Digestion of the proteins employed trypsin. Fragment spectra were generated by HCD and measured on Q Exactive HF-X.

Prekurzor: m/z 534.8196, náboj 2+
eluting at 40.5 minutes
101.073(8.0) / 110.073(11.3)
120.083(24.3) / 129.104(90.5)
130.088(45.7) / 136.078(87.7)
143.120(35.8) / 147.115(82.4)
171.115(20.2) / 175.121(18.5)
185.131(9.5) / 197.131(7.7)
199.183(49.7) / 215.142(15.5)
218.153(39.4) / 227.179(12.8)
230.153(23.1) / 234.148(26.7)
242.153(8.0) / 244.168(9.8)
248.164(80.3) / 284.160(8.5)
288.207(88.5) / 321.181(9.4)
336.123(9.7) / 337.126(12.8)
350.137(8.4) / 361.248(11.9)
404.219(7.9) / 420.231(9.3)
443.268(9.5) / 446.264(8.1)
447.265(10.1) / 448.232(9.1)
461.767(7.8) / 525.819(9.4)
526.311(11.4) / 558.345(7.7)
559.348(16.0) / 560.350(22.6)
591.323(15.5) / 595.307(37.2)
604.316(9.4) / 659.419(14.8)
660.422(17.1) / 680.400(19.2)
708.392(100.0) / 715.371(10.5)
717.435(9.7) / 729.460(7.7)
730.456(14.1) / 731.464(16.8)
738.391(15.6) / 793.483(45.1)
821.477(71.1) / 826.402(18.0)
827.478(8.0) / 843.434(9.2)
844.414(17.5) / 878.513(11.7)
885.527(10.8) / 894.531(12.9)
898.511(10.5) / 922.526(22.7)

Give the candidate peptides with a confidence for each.
- RQYFLITK	0.98

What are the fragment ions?
immonium Q	101.07
immonium F	120.08
y1-18	129.10
y1-17	130.09
immonium Y	136.08
y1	147.12
int(IT-18)	197.13
int(LI-28)	199.18
int(IT)	215.14
int(LI)	227.18
y2-18	230.15
y2	248.16
y3	361.25
b3	448.23
b7(2+)	461.77
precursor-18(2+)	525.82
precursor-17(2+)	526.31
b4	595.31
a5	680.40
b5	708.39
a6	793.48
b6	821.48
a7	894.53
b7	922.53

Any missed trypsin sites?
1 in total, after R1.